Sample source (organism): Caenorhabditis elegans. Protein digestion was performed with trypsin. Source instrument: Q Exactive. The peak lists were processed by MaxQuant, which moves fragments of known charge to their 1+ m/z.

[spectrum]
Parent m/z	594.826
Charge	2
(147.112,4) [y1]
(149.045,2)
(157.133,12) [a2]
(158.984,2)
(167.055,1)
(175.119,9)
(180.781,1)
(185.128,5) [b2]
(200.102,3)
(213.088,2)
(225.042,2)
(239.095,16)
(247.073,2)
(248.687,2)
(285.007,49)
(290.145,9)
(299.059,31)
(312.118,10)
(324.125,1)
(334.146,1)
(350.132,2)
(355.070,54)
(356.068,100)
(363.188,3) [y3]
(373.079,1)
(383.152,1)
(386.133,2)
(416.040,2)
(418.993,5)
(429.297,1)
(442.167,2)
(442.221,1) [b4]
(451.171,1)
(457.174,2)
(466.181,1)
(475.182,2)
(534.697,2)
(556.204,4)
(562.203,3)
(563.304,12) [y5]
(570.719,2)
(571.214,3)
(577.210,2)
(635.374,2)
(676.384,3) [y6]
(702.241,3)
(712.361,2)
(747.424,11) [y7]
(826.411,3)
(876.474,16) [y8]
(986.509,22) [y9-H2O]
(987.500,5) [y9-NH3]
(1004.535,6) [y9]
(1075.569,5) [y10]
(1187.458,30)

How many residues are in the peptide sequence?
11 residues long.

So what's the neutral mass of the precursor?
With 1.00728 as the proton mass, (m/z − 1.00728) × 2 = 1187.637 Da.

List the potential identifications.
IAQEALSLSEK
Chance of being right: 99%

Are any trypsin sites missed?
No.